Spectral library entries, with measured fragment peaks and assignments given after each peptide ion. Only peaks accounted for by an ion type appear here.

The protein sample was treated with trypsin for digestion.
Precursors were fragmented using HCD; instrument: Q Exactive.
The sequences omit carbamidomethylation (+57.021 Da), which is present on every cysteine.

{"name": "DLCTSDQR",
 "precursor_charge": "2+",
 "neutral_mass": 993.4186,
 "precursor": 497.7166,
 "peakList": [[133.043,40,"imm. C(cam)"],[175.119,12,"y1"],[201.124,100,"a2"],[229.119,12,"b2"],[303.178,75,"y2"],[505.235,25,"y4"],[606.281,47,"y5"],[766.316,55,"y6"]]}
Confidence: almost certain